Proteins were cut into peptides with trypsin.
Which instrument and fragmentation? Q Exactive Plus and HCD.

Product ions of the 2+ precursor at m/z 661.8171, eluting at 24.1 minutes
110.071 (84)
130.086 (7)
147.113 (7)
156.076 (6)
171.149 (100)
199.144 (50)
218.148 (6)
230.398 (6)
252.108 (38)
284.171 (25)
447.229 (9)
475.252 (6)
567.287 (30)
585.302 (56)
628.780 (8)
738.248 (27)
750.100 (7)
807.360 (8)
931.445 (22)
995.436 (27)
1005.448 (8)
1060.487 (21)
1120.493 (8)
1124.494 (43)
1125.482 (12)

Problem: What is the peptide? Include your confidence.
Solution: VVESTM[Oxidation]NAEQAK 99%

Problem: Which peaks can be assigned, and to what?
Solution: 130.09 = y1-NH3 | 147.11 = y1 | 171.15 = a2 | 199.14 = b2 | 218.15 = y2 | 475.25 = y4 | 807.36 = y7 | 931.45 = y9-CH4SO | 995.44 = y9 | 1060.49 = y10-CH4SO | 1124.49 = y10